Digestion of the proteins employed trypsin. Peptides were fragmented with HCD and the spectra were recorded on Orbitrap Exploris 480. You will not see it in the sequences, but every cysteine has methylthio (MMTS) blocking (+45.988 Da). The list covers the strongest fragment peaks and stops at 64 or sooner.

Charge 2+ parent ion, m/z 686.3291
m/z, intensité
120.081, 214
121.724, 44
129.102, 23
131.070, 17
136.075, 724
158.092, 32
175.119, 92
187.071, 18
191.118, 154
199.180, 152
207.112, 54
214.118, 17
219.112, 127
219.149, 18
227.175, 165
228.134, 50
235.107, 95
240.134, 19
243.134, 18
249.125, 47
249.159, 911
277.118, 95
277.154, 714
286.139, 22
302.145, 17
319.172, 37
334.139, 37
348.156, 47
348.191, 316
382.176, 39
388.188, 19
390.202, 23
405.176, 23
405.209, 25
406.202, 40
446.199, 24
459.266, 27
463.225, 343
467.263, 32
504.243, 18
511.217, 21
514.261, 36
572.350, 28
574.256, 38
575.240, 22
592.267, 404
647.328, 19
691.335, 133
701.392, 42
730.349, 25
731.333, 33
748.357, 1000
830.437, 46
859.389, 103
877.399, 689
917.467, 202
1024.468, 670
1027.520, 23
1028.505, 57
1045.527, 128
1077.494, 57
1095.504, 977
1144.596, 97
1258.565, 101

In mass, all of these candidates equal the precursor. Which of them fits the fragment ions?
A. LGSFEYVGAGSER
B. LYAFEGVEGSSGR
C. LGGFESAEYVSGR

LYAFEGVEGSSGR, option B. Matched b and y ions stand at 3 for A, 13 for B and 5 for C.

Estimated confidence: 0.99
Assignments: imm F (120.081), imm Y (136.075), y1-17 (158.092), y1 (175.119), int. EG (187.071), int. AF-28 (191.118), int. YA-28 (207.112), int. AF (219.112), int. YA (235.107), int. FE-28 (249.125), a2 (249.159), int. FE (277.118), b2 (277.154), int. EGV (286.139), y3-17 (302.145), y3 (319.172), int. FEG (334.139), int. AFE (348.156), b3 (348.191), int. YAF (382.176), int. AFEG (405.176), y4 (406.202), y5-17 (446.199), y5 (463.225), int. YAFE (511.217), y6-18 (574.256), y6-17 (575.240), y6 (592.267), y7 (691.335), y8-18 (730.349), y8-17 (731.333), y8 (748.357), y9-18 (859.389), y9 (877.399), y10 (1024.468), y11-18 (1077.494), y11 (1095.504), y12 (1258.565)